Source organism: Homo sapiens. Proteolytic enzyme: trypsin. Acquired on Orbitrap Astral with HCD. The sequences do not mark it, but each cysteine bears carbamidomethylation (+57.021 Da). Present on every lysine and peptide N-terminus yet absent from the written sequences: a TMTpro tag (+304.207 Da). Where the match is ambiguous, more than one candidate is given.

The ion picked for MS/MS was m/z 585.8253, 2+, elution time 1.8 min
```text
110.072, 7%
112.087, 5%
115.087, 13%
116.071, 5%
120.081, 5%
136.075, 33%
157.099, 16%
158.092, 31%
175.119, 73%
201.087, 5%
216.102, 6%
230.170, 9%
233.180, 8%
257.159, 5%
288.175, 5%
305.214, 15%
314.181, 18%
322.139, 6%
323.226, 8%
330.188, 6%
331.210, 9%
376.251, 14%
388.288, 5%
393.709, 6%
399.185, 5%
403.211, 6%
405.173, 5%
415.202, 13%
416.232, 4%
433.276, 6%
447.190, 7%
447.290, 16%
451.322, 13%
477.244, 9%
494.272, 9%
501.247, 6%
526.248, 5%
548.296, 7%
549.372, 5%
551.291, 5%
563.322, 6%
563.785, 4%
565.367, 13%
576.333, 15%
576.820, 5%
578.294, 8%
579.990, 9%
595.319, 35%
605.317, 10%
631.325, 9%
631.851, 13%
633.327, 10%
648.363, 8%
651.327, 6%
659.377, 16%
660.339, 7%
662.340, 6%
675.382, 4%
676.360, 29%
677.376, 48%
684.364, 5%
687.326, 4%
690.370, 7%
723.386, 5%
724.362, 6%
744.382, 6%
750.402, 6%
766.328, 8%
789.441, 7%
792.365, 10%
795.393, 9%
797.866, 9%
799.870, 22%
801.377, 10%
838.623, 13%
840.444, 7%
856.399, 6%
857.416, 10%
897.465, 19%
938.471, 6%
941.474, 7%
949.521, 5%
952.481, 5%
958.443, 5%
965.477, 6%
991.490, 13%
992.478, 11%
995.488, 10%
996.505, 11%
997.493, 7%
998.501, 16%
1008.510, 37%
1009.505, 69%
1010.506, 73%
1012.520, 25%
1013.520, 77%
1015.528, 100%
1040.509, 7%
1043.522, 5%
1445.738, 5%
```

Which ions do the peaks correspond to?
- 112.087: immonium R-NH3
- 136.075: immonium Y
- 158.092: y1-NH3
- 175.119: y1
- 257.159: y2-NH3
- 305.214: cleaved tag
- 314.181: y3-NH3
- 322.139: int TYG
- 331.210: y3
- 376.251: b1
- 447.290: b2
- 477.244: y4-NH3
- 494.272: y4
- 576.333: b3
- 576.820: p-H2O++
- 578.294: y5-NH3
- 595.319: y5
- 659.377: b4-H2O
- 677.376: b4
- 724.362: y6
- 795.393: y7
- 840.444: b5
- 897.465: b6

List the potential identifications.
AAETYGVR
Conf.: 99%

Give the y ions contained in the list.
y1, y3, y4, y5, y6 and y7.

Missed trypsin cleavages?
None present.

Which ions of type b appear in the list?
b1, b2, b3, b4, b5 and b6.

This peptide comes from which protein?
Transgelin-3 (TAGLN3, Q9UI15), residues 99 to 106.